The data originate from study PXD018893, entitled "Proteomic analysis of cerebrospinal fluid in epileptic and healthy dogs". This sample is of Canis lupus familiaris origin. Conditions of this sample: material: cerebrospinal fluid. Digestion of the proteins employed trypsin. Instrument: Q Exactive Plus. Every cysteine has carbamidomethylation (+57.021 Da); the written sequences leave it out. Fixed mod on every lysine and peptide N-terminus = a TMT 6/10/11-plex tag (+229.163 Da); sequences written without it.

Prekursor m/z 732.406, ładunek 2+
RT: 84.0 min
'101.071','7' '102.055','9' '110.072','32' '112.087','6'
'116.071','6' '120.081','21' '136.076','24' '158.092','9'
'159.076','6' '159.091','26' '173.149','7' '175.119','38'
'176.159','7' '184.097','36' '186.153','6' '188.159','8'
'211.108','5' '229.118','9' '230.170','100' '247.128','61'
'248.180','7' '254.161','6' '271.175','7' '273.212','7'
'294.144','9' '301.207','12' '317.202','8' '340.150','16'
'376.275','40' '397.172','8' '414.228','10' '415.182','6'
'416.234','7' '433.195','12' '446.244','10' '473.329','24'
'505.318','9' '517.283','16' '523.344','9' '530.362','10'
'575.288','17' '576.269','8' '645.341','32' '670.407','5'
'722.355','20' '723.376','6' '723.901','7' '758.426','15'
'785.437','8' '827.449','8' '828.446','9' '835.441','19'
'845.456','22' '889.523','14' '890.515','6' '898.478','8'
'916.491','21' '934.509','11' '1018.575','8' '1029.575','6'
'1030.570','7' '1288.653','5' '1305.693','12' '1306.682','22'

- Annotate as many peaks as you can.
  y1+ +R = 175.12 | y8+ = 889.52 | y9+ +E = 1018.58 | b1+ +S = 317.20 | b2+ +E = 446.24 | b3+ +E = 575.29 | b4+ +F = 722.36 | b5+ +L = 835.44 | b6+ +V = 934.51 | y1-NH3+ = 158.09 | y2-NH3+ = 271.18 | b6-H2O+ = 916.49 | precursor-NH3++ = 723.90 | Imm-E = 102.06 | Imm-R-NH3 = 112.09 | Imm-F = 120.08 | tag ion = 230.17

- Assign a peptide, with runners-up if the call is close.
  - SEEFLVAGNLR, 99%